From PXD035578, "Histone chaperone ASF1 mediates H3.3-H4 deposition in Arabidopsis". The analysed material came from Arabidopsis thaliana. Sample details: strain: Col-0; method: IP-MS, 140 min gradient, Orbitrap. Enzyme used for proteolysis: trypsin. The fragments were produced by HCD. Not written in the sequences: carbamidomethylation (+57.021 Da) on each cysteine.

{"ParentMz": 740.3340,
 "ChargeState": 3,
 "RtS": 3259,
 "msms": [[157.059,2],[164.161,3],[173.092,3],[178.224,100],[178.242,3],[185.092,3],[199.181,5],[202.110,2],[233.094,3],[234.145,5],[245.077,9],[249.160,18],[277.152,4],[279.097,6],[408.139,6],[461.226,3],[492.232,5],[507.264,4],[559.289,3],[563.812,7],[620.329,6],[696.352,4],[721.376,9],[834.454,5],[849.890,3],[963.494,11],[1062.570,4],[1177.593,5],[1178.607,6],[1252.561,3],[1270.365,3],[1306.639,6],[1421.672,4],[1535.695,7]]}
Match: IYDEYNDEDVELTKEESK (secure)
Elemental formula: C95H143N21O40
Calculated mass: 2217.9801 Da
Intensity explained: 38%
Cleavages seen: 13 of 17
Stretches of unproven order: I1-Y2, D3-E4, S17-K18
Labelled peaks:
| m/z | ion |
|---|---|
| 249.160 | a2 |
| 963.494 | y8 |
| 721.376 | y6 |
| 1535.695 | y13 |
| 620.329 | y5 |
| 1306.639 | y11 |
| 408.139 | YDE internal |
| 234.145 | y2 |
| 834.454 | y7 |
| 1177.593 | y10 |
| 492.232 | y4 |
| 1062.570 | y9 |
| 277.152 | b2 |
| 1421.672 | y12 |
| 173.092 | y3-H2O²⁺ |
| 849.890 | y14²⁺ |